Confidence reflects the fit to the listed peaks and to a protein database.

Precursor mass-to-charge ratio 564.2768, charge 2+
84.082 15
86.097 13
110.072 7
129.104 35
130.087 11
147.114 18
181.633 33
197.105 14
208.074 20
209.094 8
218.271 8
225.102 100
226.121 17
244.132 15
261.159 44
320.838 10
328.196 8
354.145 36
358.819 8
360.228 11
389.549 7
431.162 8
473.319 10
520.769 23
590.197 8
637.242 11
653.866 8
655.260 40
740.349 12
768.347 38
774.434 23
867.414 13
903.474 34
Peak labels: y1 at 147.114 | y2 at 261.159 | y3 at 360.228 | y4 at 473.319 | y6 at 774.434 | y7 at 903.474 | y8++ at 520.769 | b2 at 225.102 | b3 at 354.145 | b5 at 655.260 | b6 at 768.347 | b7 at 867.414 | y1-H2O at 129.104 | y1-NH3 at 130.087 | y2-NH3 at 244.132 | b5-H2O at 637.242 | a2 at 197.105 | a6 at 740.349 | internal EWD at 431.162 | immonium K-NH3 at 84.082 | immonium L/I at 86.097 | immonium H at 110.072
Best candidate: SHEWDLVNK
Match confidence: confident, 99%
Modified residues: none | Molecular formula: C50H74N14O16 | Matched intensity: 80% | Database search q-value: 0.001 | Measured neutral mass: 1126.539 Da | Order not fixed by the main ion series: W4-D5

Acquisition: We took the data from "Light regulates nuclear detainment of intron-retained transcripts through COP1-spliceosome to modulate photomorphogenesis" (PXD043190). The sample was sourced from Arabidopsis thaliana. Sample conditions: genotype: DCS1 overexpression (YFP tag); treatment: immunoprecipitation bait DCS1 (YFP tag). The protein sample was treated with trypsin for digestion. The fragmentation method was HCD, and the measurements were made on Orbitrap Fusion.